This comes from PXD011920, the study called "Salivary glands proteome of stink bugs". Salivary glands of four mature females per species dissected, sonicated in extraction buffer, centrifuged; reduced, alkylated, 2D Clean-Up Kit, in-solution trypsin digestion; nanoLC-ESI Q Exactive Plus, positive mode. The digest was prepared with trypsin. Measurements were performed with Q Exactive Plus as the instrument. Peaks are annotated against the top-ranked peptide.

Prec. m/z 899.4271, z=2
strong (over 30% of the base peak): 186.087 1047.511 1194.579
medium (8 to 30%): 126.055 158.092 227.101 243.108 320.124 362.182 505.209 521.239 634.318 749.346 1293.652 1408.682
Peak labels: y4 at 521.24; y5 at 634.32; y6 at 749.35; y9 at 1047.51; y10 at 1194.58; y11 at 1293.65; b2 at 186.09; b3 at 243.11; b5 at 505.21; a2 at 158.09; internal-GFD at 320.12
Shortlist:
1. NAGFDVFNALDLMENK	near certain, 99%
Mods: none | Calculated mass: 1796.8403 Da | Mass error: -0.4 ppm | Intensity explained: 85% | Bond coverage: 8 of 15 | Precursor neutral mass: 1796.840 Da | Stretches of unproven order: N1-A2, F4-D5, N8-L10, M13-K16